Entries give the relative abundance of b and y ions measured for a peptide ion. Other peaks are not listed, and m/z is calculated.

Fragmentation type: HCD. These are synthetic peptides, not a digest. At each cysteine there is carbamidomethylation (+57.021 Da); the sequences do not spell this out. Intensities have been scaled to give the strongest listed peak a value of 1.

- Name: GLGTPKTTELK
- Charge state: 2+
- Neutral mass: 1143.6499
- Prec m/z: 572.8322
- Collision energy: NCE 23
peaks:
147.113 , 0.304 <y1>;
171.113 , 0.152 <b2>;
228.134 , 0.084 <b3>;
260.197 , 1.000 <y2>;
329.182 , 0.330 <b4>;
408.745 , 0.131 <y7²⁺>;
459.269 , 0.107 <y8²⁺>;
487.779 , 0.376 <y9²⁺>;
490.287 , 0.018 <y4>;
544.322 , 0.065 <y10²⁺>;
591.335 , 0.027 <y5>;
816.483 , 0.899 <y7>;
885.468 , 0.854 <b9>;
974.552 , 0.247 <y9>;
998.552 , 0.294 <b10>

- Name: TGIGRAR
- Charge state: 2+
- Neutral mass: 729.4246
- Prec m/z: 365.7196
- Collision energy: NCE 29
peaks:
159.076 , 0.574 <b2>;
175.119 , 1.000 <y1>;
246.156 , 0.239 <y2>;
286.685 , 0.569 <y5²⁺>;
315.196 , 0.715 <y6²⁺>;
459.279 , 0.543 <y4>;
485.283 , 0.239 <b5>

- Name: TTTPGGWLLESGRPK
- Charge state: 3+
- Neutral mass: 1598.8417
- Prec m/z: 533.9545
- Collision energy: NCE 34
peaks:
147.113 , 0.536 <y1>;
203.103 , 0.248 <b2>;
244.166 , 0.296 <y2>;
337.185 , 0.077 <y6²⁺>;
393.727 , 0.064 <y7²⁺>;
457.288 , 0.099 <y4>;
544.320 , 0.517 <y5>;
600.330 , 0.124 <y11²⁺>;
648.857 , 1.000 <y12²⁺>;
673.363 , 0.646 <y6>;
699.380 , 0.298 <y13²⁺>;
786.447 , 0.387 <y7>;
814.409 , 0.144 <b8>;
899.531 , 0.199 <y8>;
1199.653 , 0.108 <y11>

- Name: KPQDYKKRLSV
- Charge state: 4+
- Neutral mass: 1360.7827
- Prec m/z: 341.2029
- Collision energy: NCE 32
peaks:
118.086 , 0.213 <y1>;
205.118 , 0.122 <y2>;
226.155 , 0.366 <b2>;
298.524 , 0.048 <y7³⁺>;
365.750 , 0.290 <y6²⁺>;
411.903 , 0.116 <y10³⁺>;
447.282 , 0.364 <y7²⁺>;
469.241 , 0.167 <b4>;
474.303 , 0.264 <y4>;
504.795 , 0.116 <y8²⁺>;
568.825 , 0.212 <y9²⁺>;
602.398 , 1.000 <y5>;
632.304 , 0.064 <b5>;
730.493 , 0.261 <y6>

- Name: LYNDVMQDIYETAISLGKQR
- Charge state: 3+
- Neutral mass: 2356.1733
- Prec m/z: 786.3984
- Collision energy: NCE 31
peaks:
175.119 , 0.085 <y1>;
277.155 , 0.372 <b2>;
303.178 , 0.072 <y2>;
391.198 , 0.105 <b3>;
401.251 , 0.040 <y7²⁺>;
431.272 , 0.029 <y3>;
487.293 , 0.045 <y9²⁺>;
488.294 , 0.189 <y4>;
506.225 , 0.243 <b4>;
601.378 , 0.100 <y5>;
605.293 , 0.063 <b5>;
633.346 , 0.120 <y11²⁺>;
688.410 , 0.312 <y6>;
689.888 , 0.075 <y12²⁺>;
747.402 , 0.242 <y13²⁺>;
801.494 , 0.180 <y7>;
811.431 , 0.295 <y14²⁺>;
872.531 , 0.142 <y8>;
876.951 , 1.000 <y15²⁺>;
926.485 , 0.330 <y16²⁺>;
973.579 , 0.222 <y9>;
983.999 , 0.357 <y17²⁺>;
1041.020 , 0.678 <y18²⁺>;
1102.621 , 0.178 <y10>;
1122.552 , 0.113 <y19²⁺>;
1265.685 , 0.260 <y11>;
1378.769 , 0.065 <y12>;
1493.796 , 0.092 <y13>

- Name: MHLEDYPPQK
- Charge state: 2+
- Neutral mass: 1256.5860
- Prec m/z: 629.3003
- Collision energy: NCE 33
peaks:
147.113 , 0.077 <y1>;
269.107 , 1.000 <b2>;
275.171 , 0.038 <y2>;
372.224 , 0.229 <y3>;
382.191 , 0.258 <b3>;
443.692 , 0.021 <b7²⁺>;
469.277 , 0.767 <y4>;
511.233 , 0.041 <b4>;
563.780 , 0.256 <y9²⁺>;
626.260 , 0.133 <b5>;
632.340 , 0.323 <y5>;
747.367 , 0.072 <y6>;
789.324 , 0.263 <b6>;
876.410 , 0.196 <y7>;
886.376 , 0.037 <b7>;
989.494 , 0.397 <y8>;
1111.488 , 0.009 <b9>;
1126.553 , 0.036 <y9>

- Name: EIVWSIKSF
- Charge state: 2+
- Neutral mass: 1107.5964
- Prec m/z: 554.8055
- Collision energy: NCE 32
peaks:
166.086 , 0.240 <y1>;
243.134 , 1.000 <b2>;
253.118 , 0.203 <y2>;
342.202 , 0.195 <b3>;
381.213 , 0.817 <y3>;
384.208 , 0.117 <y6²⁺>;
433.742 , 0.023 <y7²⁺>;
494.297 , 0.252 <y4>;
528.282 , 0.058 <b4>;
581.329 , 0.897 <y5>;
767.409 , 0.901 <y6>;
866.477 , 0.434 <y7>;
943.525 , 0.059 <b8>

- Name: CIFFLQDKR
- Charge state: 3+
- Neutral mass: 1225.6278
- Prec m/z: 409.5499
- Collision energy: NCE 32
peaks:
175.119 , 0.553 <y1>;
273.653 , 0.031 <y4²⁺>;
274.122 , 0.270 <b2>;
303.214 , 1.000 <y2>;
330.195 , 0.254 <y5²⁺>;
403.730 , 0.361 <y6²⁺>;
418.241 , 0.302 <y3>;
421.190 , 0.167 <b3>;
477.264 , 0.192 <y7²⁺>;
546.299 , 0.652 <y4>;
568.259 , 0.033 <b4>;
659.383 , 0.800 <y5>;
806.452 , 0.304 <y6>;
953.520 , 0.053 <y7>

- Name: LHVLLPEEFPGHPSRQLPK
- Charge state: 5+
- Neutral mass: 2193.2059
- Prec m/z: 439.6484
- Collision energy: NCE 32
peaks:
147.113 , 0.059 <y1>;
244.166 , 0.289 <y2>;
251.150 , 0.586 <b2>;
275.836 , 0.006 <y7³⁺>;
321.523 , 0.023 <y8³⁺>;
350.219 , 1.000 <b3>;
357.250 , 0.021 <y3>;
364.724 , 0.010 <y6²⁺>;
372.881 , 0.190 <y10³⁺>;
413.251 , 0.382 <y7²⁺>;
421.903 , 0.008 <y11³⁺>;
463.303 , 0.566 <b4>;
481.780 , 0.108 <y8²⁺>;
510.291 , 0.118 <y9²⁺>;
540.283 , 0.102 <y14³⁺>;
558.817 , 0.491 <y10²⁺>;
576.387 , 0.231 <b5>;
632.352 , 0.110 <y11²⁺>;
696.873 , 0.074 <y12²⁺>;
728.441 , 0.040 <y6>;
761.394 , 0.105 <y13²⁺>;
802.482 , 0.007 <b7>;
825.494 , 0.545 <y7>;
1019.574 , 0.020 <y9>;
1116.627 , 0.034 <y10>

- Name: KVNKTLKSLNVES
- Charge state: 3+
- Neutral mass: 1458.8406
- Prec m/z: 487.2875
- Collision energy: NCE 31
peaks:
106.050 , 0.590 <y1>;
228.171 , 0.059 <b2>;
235.092 , 0.086 <y2>;
286.182 , 0.013 <b5²⁺>;
342.214 , 0.047 <b3>;
342.724 , 0.014 <b6²⁺>;
406.771 , 0.046 <b7²⁺>;
450.287 , 0.028 <b8²⁺>;
470.309 , 0.094 <b4>;
506.829 , 0.105 <b9²⁺>;
563.851 , 0.852 <b10²⁺>;
571.356 , 0.029 <b5>;
613.385 , 1.000 <b11²⁺>;
677.906 , 0.202 <b12²⁺>;
684.440 , 0.083 <b6>;
812.535 , 0.049 <b7>;
1012.651 , 0.032 <b9>

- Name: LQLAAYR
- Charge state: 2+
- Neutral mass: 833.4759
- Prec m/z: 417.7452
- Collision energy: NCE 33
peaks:
175.119 , 0.162 <y1>;
240.632 , 0.021 <y4²⁺>;
242.150 , 0.347 <b2>;
338.182 , 0.065 <y2>;
355.234 , 0.026 <b3>;
361.203 , 0.008 <y6²⁺>;
409.219 , 0.133 <y3>;
480.257 , 0.397 <y4>;
593.341 , 1.000 <y5>;
721.399 , 0.145 <y6>

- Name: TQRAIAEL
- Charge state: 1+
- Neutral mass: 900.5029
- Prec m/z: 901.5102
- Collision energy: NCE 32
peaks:
230.114 , 0.361 <b2>;
386.215 , 0.729 <b3>;
457.252 , 0.188 <b4>;
570.336 , 0.236 <b5>;
641.373 , 0.209 <b6>;
672.404 , 0.231 <y6>;
770.416 , 1.000 <b7>;
800.462 , 0.141 <y7>

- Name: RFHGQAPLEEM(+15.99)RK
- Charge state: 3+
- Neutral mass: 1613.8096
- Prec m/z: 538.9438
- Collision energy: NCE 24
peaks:
290.150 , 0.057 <y4²⁺>;
313.662 , 0.489 <b5²⁺>;
349.180 , 1.000 <b6²⁺>;
354.671 , 0.058 <y5²⁺>;
397.706 , 0.134 <b7²⁺>;
441.236 , 0.059 <b3>;
450.249 , 0.085 <y3>;
454.248 , 0.216 <b8²⁺>;
459.739 , 0.919 <y7²⁺>;
495.258 , 0.195 <y8²⁺>;
518.770 , 0.155 <b9²⁺>;
579.292 , 0.131 <y4>;
583.291 , 0.080 <b10²⁺>;
626.316 , 0.153 <b5>;
697.353 , 0.637 <b6>;
708.334 , 0.184 <y5>;
729.862 , 0.063 <y12²⁺>;
821.419 , 0.145 <y6>;
918.471 , 0.547 <y7>